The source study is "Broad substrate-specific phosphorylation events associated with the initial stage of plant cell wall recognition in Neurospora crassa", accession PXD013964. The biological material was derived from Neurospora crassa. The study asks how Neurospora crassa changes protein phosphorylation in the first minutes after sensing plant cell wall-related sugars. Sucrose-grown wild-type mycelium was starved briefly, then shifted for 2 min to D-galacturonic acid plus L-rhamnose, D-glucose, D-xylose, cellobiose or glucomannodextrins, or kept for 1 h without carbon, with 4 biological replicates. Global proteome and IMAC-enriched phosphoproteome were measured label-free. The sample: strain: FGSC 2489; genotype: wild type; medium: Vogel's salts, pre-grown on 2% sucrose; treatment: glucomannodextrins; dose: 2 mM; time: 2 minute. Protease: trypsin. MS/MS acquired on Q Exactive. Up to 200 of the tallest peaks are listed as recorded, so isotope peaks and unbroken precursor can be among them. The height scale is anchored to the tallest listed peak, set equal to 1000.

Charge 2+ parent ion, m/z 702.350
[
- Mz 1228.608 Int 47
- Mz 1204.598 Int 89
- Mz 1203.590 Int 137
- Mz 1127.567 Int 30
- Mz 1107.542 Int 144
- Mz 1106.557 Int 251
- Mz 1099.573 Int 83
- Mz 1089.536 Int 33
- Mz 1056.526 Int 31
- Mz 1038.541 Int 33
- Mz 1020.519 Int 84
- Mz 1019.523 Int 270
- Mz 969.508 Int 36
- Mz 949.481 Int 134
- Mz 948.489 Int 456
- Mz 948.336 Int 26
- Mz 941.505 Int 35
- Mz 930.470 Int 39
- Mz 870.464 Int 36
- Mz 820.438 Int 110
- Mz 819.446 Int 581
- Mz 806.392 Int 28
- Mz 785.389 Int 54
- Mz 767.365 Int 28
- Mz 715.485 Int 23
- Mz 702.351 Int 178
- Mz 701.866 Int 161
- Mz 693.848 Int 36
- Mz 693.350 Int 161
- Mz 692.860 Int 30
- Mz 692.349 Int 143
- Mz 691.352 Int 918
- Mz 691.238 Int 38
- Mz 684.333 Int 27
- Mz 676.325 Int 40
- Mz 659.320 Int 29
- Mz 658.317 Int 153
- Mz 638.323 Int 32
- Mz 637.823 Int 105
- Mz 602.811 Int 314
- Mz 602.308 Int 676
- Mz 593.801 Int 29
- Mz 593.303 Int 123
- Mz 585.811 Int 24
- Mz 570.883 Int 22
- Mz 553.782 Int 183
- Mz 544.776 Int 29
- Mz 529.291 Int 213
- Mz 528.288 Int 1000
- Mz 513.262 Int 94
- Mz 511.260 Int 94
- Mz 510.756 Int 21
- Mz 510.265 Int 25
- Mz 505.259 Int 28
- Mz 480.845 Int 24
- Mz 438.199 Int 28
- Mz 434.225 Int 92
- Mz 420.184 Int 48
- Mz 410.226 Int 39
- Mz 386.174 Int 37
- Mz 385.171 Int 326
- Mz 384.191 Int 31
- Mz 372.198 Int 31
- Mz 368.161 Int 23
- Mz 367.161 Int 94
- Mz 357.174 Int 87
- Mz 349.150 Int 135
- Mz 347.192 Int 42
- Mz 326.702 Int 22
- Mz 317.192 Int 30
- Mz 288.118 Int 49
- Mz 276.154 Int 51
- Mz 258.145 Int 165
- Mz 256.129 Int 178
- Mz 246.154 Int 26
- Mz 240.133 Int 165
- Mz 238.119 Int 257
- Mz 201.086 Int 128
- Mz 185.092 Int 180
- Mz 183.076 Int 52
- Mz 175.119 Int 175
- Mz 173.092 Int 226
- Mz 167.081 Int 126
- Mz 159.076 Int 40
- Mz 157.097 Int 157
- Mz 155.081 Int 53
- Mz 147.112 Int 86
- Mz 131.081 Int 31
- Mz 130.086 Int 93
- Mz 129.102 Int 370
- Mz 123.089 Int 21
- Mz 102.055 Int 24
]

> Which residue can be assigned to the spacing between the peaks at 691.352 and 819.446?
With a residue mass of 128.095, lysine (K) matches the gap of 128.094.

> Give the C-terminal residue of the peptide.
Arginine [R].

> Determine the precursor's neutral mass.
Applying (m/z − 1.00728) × 2 yields 1402.685 Da.

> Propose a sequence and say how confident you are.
{"EAPSAEKYPNAAR": "99%"}

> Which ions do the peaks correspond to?
528.288 is y5 | 691.352 is y6 | 602.308 is y11++ | 819.446 is y7 | 948.489 is y8 | 385.171 is b4 | 602.811 is y11++ 13C | 1019.523 is y9 | 238.119 is int APS-H2O | 1106.557 is y10 | 173.092 is a2 | 529.291 is y5 13C | 553.782 is y10++ | 185.092 is int PS | 702.351 is prec++ | 256.129 is int APS | 175.119 is y1 | 258.145 is int EK | 240.133 is int EK-H2O | 157.097 is int PS-CO | 692.349 is y6 13C | 201.086 is b2 | 167.081 is int PS-H2O | 593.303 is y11-H2O++ | 637.823 is y12++ | 511.260 is y5-NH3 | 513.262 is int PSAEK | 367.161 is b4-H2O | 357.174 is b7++ | 1020.519 is y9 13C | 183.076 is b2-H2O | 288.118 is int SAE | 676.325 is int PSAEKY | 159.076 is int SA | 930.470 is y8-H2O | 410.226 is y7++ | 386.174 is b4 13C | 1089.536 is y10-NH3 | 638.323 is y12++ 13C | 131.081 is int SA-CO | 317.192 is y3 | 544.776 is y10-H2O++ | 593.801 is y11-H2O++ 13C | 438.199 is b5-H2O | 246.154 is y2 | 510.265 is y9++ | 102.055 is a1 | 368.161 is b4-H2O 13C